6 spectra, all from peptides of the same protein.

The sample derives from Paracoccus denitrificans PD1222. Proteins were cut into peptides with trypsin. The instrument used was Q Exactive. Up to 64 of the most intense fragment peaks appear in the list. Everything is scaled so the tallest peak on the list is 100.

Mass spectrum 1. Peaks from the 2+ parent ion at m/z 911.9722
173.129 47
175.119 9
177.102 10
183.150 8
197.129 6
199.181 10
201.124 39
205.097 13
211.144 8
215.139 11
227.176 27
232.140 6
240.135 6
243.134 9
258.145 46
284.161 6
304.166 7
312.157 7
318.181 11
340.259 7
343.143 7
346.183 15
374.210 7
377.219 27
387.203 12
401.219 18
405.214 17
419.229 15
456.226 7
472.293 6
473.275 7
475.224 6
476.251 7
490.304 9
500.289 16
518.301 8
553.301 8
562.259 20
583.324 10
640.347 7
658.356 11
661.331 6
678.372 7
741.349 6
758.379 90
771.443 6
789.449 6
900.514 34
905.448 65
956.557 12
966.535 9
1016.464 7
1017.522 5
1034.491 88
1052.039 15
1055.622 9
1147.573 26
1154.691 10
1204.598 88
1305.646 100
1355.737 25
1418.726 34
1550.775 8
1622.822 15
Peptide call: TVGFLTGIEFPVSENGR
Est. probability: 99%
Assigned peaks:
a2: 173.129
y1: 175.119
internal GF-CO: 177.102
internal PV: 197.129
b2: 201.124
internal GF: 205.097
internal LT: 215.139
y2: 232.140
b3-H2O: 240.135
internal IE: 243.134
b3: 258.145
internal PVS: 284.161
internal VGF: 304.166
internal GFL: 318.181
y3: 346.183
a4: 377.219
b4-H2O: 387.203
b4: 405.214
internal GFLT: 419.229
y4: 475.224
a5: 490.304
b5-H2O: 500.289
b5: 518.301
y5: 562.259
b7-H2O: 658.356
y6: 661.331
y7-NH3: 741.349
y7: 758.379
b8-H2O: 771.443
b8: 789.449
y8: 905.448
y9: 1034.491
y10: 1147.573
y11: 1204.598
y12: 1305.646
y13: 1418.726
y15: 1622.822

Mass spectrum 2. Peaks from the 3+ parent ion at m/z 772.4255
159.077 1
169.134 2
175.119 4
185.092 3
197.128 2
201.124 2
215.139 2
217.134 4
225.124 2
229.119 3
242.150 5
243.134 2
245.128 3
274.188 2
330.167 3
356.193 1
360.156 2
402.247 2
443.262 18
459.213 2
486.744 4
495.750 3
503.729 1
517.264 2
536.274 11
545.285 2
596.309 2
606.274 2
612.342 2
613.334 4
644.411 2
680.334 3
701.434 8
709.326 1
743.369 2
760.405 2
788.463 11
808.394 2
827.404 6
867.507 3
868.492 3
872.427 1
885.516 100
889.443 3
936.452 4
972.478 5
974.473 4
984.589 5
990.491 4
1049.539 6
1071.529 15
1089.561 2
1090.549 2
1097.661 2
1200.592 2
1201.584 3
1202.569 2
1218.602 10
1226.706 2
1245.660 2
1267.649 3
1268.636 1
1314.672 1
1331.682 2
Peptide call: LQNSGLFETVELVPSGGTLVVR
Est. probability: 99%
Assigned peaks:
internal VP-CO: 169.134
y1: 175.119
internal PS: 185.092
internal VP: 197.128
internal TV: 201.124
internal TL: 215.139
b2-NH3: 225.124
internal VE: 229.119
b2: 242.150
internal EL: 243.134
y2: 274.188
internal ETV: 330.167
b3: 356.193
y9^2: 443.262
b6-NH3: 596.309
b6: 613.334
y6: 644.411
y7: 701.434
b7-NH3: 743.369
b7: 760.405
y8: 788.463
y9-H2O: 867.507
y9-NH3: 868.492
y9: 885.516
b8: 889.443
b9-H2O: 972.478
y10: 984.589
b9: 990.491
b10: 1089.561
y11: 1097.661
b11-H2O: 1200.592
b11-NH3: 1201.584
b11: 1218.602
y12: 1226.706
b12-NH3: 1314.672
b12: 1331.682
Likely also present: TGDGAGIHVQIPVPFFYDQVR, 3+, precursor 772.73. Ions: b2 159.077, y3 402.247, y5 680.334, b8 709.326, b9 808.394, y6 827.404, b10 936.452, y7 974.473, b11 1049.539, y8 1071.529, b13 1245.660, y10 1267.649

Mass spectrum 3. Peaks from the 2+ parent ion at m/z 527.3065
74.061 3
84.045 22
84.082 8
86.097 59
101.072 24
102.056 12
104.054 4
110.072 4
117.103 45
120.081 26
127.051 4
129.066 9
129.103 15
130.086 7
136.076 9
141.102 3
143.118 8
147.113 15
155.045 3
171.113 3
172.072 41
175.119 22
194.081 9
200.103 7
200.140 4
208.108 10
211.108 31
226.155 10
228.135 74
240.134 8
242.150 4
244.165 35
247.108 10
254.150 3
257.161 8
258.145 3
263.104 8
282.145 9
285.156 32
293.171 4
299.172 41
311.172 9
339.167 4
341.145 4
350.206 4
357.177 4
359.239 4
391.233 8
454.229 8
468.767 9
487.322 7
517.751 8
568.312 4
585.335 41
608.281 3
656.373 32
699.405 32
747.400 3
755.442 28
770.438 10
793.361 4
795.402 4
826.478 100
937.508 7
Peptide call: VQAVAPELAR
Est. probability: 99%
Assigned peaks:
E-H2O immonium: 84.045
L/I immonium: 86.097
Q immonium: 101.072
E immonium: 102.056
internal AV-CO: 143.118
internal AV: 171.113
y1: 175.119
internal QA: 200.103
a2: 200.140
b2-NH3: 211.108
b2: 228.135
internal AVA: 242.150
b3-NH3: 282.145
y5^2: 293.171
b3: 299.172
y3: 359.239
y9-H2O^2: 468.767
y5-NH3: 568.312
y5: 585.335
y6: 656.373
y7: 755.442
y8: 826.478
y9-NH3: 937.508

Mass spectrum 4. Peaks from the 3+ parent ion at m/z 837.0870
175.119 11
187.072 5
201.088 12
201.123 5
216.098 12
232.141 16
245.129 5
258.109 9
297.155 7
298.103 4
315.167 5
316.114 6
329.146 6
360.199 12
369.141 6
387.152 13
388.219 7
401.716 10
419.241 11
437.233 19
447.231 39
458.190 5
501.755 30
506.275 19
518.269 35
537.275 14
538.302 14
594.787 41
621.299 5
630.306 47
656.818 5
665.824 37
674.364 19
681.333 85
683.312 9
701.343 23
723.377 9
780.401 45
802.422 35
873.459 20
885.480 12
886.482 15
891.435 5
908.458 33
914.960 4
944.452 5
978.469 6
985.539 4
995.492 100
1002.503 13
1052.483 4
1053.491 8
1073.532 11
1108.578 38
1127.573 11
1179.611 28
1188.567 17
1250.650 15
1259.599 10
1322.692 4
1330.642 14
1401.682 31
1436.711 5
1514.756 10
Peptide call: RVYSPAQAEADAAAISQVYASQGR
Est. probability: 99%
Assigned peaks:
y1: 175.119
internal AD: 187.072
internal AE: 201.088
internal IS: 201.123
internal SQ: 216.098
y2: 232.141
b4-NH3^2: 245.129
internal ADA: 258.109
internal PAQ: 297.155
internal EAD-H2O: 298.103
internal SQV: 315.167
internal EAD: 316.114
internal QAE: 329.146
y3: 360.199
internal AEAD: 387.152
b7^2: 401.716
b3: 419.241
b8^2: 437.233
y4: 447.231
b9^2: 501.755
b4: 506.275
y5: 518.269
b10^2: 537.275
b11^2: 594.787
b12-H2O^2: 621.299
b12^2: 630.306
b13-H2O^2: 656.818
b13^2: 665.824
b6: 674.364
y6: 681.333
b14^2: 701.343
y7: 780.401
b7: 802.422
b8: 873.459
y8-NH3: 891.435
y8: 908.458
b18^2: 914.960
y9-NH3: 978.469
y9: 995.492
b9: 1002.503
b10: 1073.532
y10: 1108.578
y11: 1179.611
b11: 1188.567
y12: 1250.650
b12: 1259.599
b13: 1330.642
b14: 1401.682
y14: 1436.711
b15: 1514.756

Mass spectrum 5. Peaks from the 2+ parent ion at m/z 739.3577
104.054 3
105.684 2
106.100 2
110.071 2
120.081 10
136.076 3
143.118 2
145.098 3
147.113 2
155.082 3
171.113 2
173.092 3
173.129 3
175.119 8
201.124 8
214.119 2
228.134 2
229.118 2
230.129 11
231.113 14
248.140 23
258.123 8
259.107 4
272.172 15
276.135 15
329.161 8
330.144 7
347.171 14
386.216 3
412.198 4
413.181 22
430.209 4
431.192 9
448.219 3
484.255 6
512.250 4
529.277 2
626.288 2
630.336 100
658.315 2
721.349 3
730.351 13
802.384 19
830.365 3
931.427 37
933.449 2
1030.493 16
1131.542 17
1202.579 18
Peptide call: QFATVEGDPFNPR
Est. probability: 99%
Assigned peaks:
F immonium: 120.081
internal AT-CO: 145.098
internal AT-H2O: 155.082
internal AT: 173.092
internal TV-CO: 173.129
y1: 175.119
internal TV: 201.124
internal VE: 229.118
a2: 248.140
b2-H2O: 258.123
b2-NH3: 259.107
y2: 272.172
b2: 276.135
b3-H2O: 329.161
b3-NH3: 330.144
b3: 347.171
y3: 386.216
b4-H2O: 430.209
b4-NH3: 431.192
b4: 448.219
b5-H2O: 529.277
y5: 630.336
b6-H2O: 658.315
prec-H2O^2: 730.351
y7: 802.384
b8-H2O: 830.365
y8: 931.427
y9: 1030.493
y10: 1131.542
y11: 1202.579

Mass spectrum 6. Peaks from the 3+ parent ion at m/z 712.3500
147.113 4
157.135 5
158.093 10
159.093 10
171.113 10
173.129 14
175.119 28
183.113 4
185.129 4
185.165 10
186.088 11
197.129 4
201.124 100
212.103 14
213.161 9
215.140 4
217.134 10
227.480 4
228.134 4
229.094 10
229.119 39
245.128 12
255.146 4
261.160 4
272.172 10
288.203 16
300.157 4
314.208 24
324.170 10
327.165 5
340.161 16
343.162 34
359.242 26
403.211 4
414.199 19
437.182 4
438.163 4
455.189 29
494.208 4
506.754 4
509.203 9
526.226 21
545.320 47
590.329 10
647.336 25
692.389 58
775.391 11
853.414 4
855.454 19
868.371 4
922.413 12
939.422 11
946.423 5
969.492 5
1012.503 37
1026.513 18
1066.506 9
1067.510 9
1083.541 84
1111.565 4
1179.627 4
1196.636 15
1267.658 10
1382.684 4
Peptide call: DLNAPNQDALGGNYFWALR
Est. probability: 99%
Assigned peaks:
internal AL-CO: 157.135
y1-NH3: 158.093
W immonium: 159.093
internal LG: 171.113
y1: 175.119
internal AL: 185.129
internal NA: 186.088
a2: 201.124
internal PN: 212.103
internal LN: 228.134
internal GGN: 229.094
b2: 229.119
y2: 288.203
internal DAL: 300.157
internal PNQ: 340.161
b3: 343.162
y3: 359.242
b4: 414.199
internal PNQD: 455.189
internal PNQDA: 526.226
y4: 545.320
y5: 692.389
y6: 855.454
b8: 868.371
b9: 939.422
y7: 969.492
y8: 1026.513
y9-NH3: 1066.506
y9-NH3 13C: 1067.510
y9: 1083.541
y10: 1196.636
y11: 1267.658
y12: 1382.684

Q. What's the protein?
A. Outer membrane protein assembly factor BamA (bamA, A1B971).

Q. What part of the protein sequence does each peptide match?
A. LQNSGLFETVELVPSGGTLVVR (75-96), RVYSPAQAEADAAAISQVYASQGR (129-152), VQAVAPELAR (246-255), QFATVEGDPFNPR (375-387), TVGFLTGIEFPVSENGR (511-527), DLNAPNQDALGGNYFWALR (670-688).

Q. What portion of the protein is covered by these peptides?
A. The peptides cover 105 of the 782 residues, i.e. 13%.